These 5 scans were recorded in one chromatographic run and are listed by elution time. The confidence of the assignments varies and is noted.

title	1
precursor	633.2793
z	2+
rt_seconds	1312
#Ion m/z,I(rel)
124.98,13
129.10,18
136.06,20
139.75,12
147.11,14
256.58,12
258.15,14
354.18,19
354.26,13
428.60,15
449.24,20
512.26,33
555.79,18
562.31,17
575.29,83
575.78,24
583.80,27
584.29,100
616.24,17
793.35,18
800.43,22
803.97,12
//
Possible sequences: unidentified
Neutral mass: 1264.544 Da

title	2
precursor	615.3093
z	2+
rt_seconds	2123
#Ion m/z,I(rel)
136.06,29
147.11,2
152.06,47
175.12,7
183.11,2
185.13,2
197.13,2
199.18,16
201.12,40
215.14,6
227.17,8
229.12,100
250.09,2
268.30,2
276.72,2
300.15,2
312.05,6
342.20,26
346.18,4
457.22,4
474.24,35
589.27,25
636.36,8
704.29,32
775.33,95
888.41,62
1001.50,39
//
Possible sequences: no reliable match
Neutral mass: 1228.604 Da

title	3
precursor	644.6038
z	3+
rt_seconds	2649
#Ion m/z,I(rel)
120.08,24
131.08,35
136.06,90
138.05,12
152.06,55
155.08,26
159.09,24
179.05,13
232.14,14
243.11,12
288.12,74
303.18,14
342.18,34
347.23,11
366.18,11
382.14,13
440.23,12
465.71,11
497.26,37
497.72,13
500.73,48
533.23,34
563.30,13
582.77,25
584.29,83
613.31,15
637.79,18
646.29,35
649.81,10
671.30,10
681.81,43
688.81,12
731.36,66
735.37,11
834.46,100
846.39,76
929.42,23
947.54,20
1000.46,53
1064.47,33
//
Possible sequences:
1. S[Phospho]ASDNTLVAM[Oxidation]DFSGHAGR: tentative
2. SAS[Phospho]DNTLVAM[Oxidation]DFSGHAGR: speculative
3. SASDNT[Phospho]LVAM[Oxidation]DFSGHAGR: speculative
Neutral mass: 1930.790 Da
Peaks accounted for, taking the likeliest candidate: y2 232.14 | y3 303.18 | y4 440.23 | y5 497.26 | y6 584.29 | y7 731.36 | y7++ 366.18 | y8 846.39 | y10 1064.47 | y9-CH4SO 929.42 | y10-CH4SO 1000.46 | b7-H3PO4 671.30 | F immonium 120.08

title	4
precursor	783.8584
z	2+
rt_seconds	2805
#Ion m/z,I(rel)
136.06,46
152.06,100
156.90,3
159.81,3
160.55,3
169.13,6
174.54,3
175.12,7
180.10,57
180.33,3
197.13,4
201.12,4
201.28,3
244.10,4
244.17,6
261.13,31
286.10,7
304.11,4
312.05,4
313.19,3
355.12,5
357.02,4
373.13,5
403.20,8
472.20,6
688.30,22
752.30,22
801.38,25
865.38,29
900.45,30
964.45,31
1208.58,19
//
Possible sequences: no reliable match
Neutral mass: 1565.702 Da

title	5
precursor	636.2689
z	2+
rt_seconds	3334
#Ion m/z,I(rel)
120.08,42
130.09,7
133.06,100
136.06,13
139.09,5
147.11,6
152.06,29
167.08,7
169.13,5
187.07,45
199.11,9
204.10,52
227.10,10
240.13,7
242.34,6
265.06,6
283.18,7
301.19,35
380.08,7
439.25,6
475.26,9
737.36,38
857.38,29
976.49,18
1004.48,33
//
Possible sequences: not identified
Neutral mass: 1270.523 Da

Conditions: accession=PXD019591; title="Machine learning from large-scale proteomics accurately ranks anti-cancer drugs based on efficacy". The sample was sourced from Homo sapiens. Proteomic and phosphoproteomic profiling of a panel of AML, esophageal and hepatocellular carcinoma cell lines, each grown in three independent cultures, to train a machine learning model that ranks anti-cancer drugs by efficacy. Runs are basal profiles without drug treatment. Recorded for this sample: material: cancer cell line. The protease here was trypsin. Mass spectrometer used: Q Exactive Plus.